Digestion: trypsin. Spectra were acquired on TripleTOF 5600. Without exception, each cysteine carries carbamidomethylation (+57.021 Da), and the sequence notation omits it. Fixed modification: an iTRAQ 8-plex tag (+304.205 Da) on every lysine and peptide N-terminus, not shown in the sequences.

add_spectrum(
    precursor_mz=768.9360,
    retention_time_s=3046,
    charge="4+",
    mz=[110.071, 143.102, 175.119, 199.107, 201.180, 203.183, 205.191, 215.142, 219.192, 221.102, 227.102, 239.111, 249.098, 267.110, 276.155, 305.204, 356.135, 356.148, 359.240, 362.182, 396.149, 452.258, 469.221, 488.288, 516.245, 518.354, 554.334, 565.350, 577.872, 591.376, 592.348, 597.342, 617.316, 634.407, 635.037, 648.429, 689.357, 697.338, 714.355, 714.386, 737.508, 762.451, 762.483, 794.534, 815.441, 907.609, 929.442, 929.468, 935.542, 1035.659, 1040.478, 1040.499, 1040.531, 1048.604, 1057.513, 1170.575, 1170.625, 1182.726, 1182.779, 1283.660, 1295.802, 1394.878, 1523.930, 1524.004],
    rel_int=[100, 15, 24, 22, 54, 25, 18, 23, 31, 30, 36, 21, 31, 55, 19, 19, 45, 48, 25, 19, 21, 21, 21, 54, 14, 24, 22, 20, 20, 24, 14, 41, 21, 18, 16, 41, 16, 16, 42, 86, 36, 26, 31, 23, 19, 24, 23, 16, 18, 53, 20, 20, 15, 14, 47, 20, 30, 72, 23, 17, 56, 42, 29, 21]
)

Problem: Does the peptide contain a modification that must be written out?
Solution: No, none to report.

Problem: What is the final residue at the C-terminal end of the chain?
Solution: R, that is, arginine.

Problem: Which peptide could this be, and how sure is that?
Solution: KGIQFLVEHELLQNTPEEIAR
Reliability: 0.99

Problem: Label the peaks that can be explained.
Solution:
110.071 → immonium H
175.119 → y(1)
199.107 → int(TP)
227.102 → int(PE)
239.111 → int(EH-CO)
249.098 → int(EH-H2O)
267.110 → int(EH)
359.240 → y(3)
396.149 → int(EHE)
488.288 → y(4)
554.334 → b(9)^3+
597.342 → b(10)^3+
617.316 → y(5)
635.037 → b(11)^3+
648.429 → b(6)^2+
697.338 → y(6)-NH3
714.386 → y(6)
737.508 → b(1)
762.483 → b(8)^2+
794.534 → b(2)
815.441 → y(7)
907.609 → b(3)
929.468 → y(8)
1035.659 → b(4)
1040.499 → y(9)-NH3
1057.513 → y(9)
1170.625 → y(10)
1182.726 → b(5)
1295.802 → b(6)
1394.878 → b(7)
1523.930 → b(8)